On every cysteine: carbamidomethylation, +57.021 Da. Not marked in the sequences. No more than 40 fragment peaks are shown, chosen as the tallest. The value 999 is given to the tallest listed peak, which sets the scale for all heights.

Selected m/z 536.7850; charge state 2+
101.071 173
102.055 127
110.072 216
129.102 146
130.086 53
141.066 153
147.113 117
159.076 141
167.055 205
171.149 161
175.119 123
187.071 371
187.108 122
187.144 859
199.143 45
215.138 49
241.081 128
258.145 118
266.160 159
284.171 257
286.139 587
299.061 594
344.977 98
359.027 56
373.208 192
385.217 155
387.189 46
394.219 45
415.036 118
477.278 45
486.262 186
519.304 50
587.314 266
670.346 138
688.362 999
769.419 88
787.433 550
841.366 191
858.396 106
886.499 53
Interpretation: ADVVTTTTHK, probability 99%
Modifications: none; Calculated mass: 1071.5560 Da; Precursor error: -0.6 ppm; Intensity explained: 41%; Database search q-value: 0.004; Observed mass: 1071.555 Da; Specificity: one end was not made by the enzyme; Residues the ladder does not order: A1-D2, V4-T7
What each peak is: 147.113 y1 | 284.171 y2 | 385.217 y3 | 787.433 y7 | 394.219 y7^2 | 886.499 y8 | 187.071 b2 | 286.139 b3 | 129.102 y1-H2O | 130.086 y1-NH3 | 266.160 y2-H2O | 769.419 y7-H2O | 670.346 b7-H2O | 159.076 a2 | 258.145 a3 | 171.149 int. VV-CO | 199.143 int. VV | 110.072 immonium H

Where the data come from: The peptides come from proteins digested with trypsin. Spectra from Q Exactive.